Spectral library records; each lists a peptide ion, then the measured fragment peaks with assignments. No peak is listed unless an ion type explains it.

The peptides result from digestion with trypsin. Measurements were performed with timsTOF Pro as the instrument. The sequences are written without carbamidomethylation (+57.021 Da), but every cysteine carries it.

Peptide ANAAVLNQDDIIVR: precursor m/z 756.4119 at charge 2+
257.121, Intensität 0.18 = b3
310.149, Intensität 0.07 = b4-18
328.159, Intensität 0.20 = b4
355.233, Intensität 0.05 = AAVL internal
356.189, Intensität 0.06 = LNQ internal
387.269, Intensität 0.07 = y3
399.235, Intensität 0.05 = a5
410.204, Intensität 0.05 = b5-17
427.228, Intensität 0.23 = b5
615.381, Intensität 0.06 = y5
654.360, Intensität 0.04 = b7
730.406, Intensität 0.21 = y6
858.463, Intensität 0.28 = y7
954.496, Intensität 0.05 = y8-18
955.477, Intensität 0.07 = y8-17
972.508, Intensität 0.70 = y8
1068.566, Intensität 0.11 = y9-17
1085.592, Intensität 1.00 = y9
1184.665, Intensität 0.21 = y10
1255.695, Intensität 0.12 = y11
1326.737, Intensität 0.07 = y12
1511.810, Intensität 0.08 = precursor
ID confidence: firm

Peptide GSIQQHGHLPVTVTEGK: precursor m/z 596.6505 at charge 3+
333.177, Intensität 0.21 = y3
406.732, Intensität 0.07 = y8-18^2
434.222, Intensität 0.34 = y4
498.287, Intensität 0.09 = PVTVT internal
533.290, Intensität 0.23 = y5
619.327, Intensität 0.10 = b12-18^2
627.331, Intensität 0.18 = PVTVTE internal
634.341, Intensität 0.74 = y6
637.844, Intensität 0.21 = y12^2
691.320, Intensität 0.07 = b7-17
708.344, Intensität 0.13 = b7
733.404, Intensität 0.35 = y7
757.394, Intensität 0.20 = y14-17^2
765.906, Intensität 0.08 = y14^2
830.460, Intensität 1.00 = y8
845.399, Intensität 0.97 = b8
930.486, Intensität 0.44 = a9
941.463, Intensität 0.08 = b9-17
942.460, Intensität 0.09 = b9-17 13C
943.534, Intensität 0.11 = y9
958.488, Intensität 0.36 = b9
1402.734, Intensität 0.21 = y13
ID confidence: firm

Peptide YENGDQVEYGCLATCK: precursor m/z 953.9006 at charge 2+
307.139, Intensität 0.03 = y2
408.188, Intensität 0.10 = y3
479.230, Intensität 0.05 = y4
561.191, Intensität 0.02 = b5-18
579.205, Intensität 0.12 = b5
592.305, Intensität 0.04 = y5
707.257, Intensität 0.06 = b6
778.338, Intensität 0.04 = a7
789.304, Intensität 0.03 = b7-17
799.345, Intensität 0.03 = y14-17^2
806.328, Intensität 0.04 = b7
807.848, Intensität 0.06 = y14^2
809.374, Intensität 0.09 = y7
918.344, Intensität 0.04 = b8-17
935.374, Intensität 0.03 = b8
944.890, Intensität 0.02 = precursor-18^2
972.430, Intensität 0.27 = y8
1101.469, Intensität 0.19 = y9
1200.534, Intensität 0.05 = y10
1500.619, Intensität 0.03 = y13
1906.789, Intensität 1.00 = precursor
ID confidence: firm

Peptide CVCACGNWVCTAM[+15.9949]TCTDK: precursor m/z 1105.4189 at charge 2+
420.137, Intensität 0.02 = b3
491.175, Intensität 0.01 = b4
523.216, Intensität 0.02 = y4
624.266, Intensität 0.04 = y5
771.305, Intensität 0.04 = y6
794.274, Intensität 0.01 = a7
822.266, Intensität 0.04 = b7
842.331, Intensität 0.03 = y7
943.388, Intensität 0.02 = y8
975.860, Intensität 0.02 = y16^2
1073.421, Intensität 0.01 = precursor-64^2
1089.408, Intensität 0.01 = b9-18
1103.420, Intensität 0.01 = y9
1202.491, Intensität 0.02 = y10
2209.822, Intensität 1.00 = precursor
ID confidence: firm

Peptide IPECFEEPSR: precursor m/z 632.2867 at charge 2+
227.101, Intensität 0.03 = PE internal
342.172, Intensität 0.03 = y3-17
359.203, Intensität 0.16 = y3
387.134, Intensität 0.08 = PEC internal
419.138, Intensität 0.02 = ECF-18 internal
437.149, Intensität 0.01 = ECF internal
470.235, Intensität 0.03 = y4-18
488.243, Intensität 0.11 = y4
500.217, Intensität 0.01 = b4
566.740, Intensität 0.09 = y9-18^2
617.288, Intensität 0.26 = y5
623.778, Intensität 0.02 = precursor-17^2
647.281, Intensität 0.01 = b5
663.244, Intensität 0.03 = PECFE internal
764.353, Intensität 0.32 = y6
924.386, Intensität 0.51 = y7
1035.423, Intensität 0.04 = y8-18
1053.429, Intensität 0.39 = y8
1150.481, Intensität 1.00 = y9
ID confidence: firm